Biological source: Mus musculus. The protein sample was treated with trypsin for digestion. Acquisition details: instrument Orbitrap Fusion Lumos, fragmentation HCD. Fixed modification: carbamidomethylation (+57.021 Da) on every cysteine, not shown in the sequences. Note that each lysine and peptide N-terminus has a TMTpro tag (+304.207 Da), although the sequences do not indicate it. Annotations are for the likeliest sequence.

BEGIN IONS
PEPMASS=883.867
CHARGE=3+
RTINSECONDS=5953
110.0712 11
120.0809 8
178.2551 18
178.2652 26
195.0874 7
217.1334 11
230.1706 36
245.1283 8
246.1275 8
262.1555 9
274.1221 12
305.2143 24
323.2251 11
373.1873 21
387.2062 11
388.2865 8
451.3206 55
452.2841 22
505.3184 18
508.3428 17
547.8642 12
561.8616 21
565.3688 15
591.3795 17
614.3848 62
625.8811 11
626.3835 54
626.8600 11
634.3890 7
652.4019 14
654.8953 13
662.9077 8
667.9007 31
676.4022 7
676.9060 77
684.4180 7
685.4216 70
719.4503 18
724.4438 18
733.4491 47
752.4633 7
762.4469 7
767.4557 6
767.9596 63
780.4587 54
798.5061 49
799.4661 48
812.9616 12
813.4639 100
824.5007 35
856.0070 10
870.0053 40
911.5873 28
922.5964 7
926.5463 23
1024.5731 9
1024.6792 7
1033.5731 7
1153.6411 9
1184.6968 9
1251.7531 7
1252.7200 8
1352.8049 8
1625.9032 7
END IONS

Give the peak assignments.
  451.3206 y1
  614.3848 y2
  685.4216 y3
  798.5061 y4
  911.5873 y5
  1024.6792 y6
  1184.6968 y7
  922.5964 b3
  505.3184 b4^2
  561.8616 b5^2
  1251.7531 b6
  626.3835 b6^2
  1352.8049 b7
  676.9060 b7^2
  733.4491 b8^2
  813.4639 b9^2
  870.0053 b10^2
  926.5463 b11^2
  667.9007 b7-18^2
  724.4438 b8-18^2
  246.1275 internal IC-28
  274.1221 internal IC
  387.2062 internal ICL
  305.2143 intact tag

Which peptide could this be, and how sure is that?
GKQSLETICLLLAYK
Conf.: 99%
Other contenders: none

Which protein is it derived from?
Serine/threonine-protein phosphatase PP1-alpha catalytic subunit (Ppp1ca, P62137), residues 97 to 111 (shared; other genes: 2).

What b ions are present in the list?
b3, b4, b5, b6, b7, b8, b9, b10 and b11.

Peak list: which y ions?
y1, y2, y3, y4, y5, y6 and y7.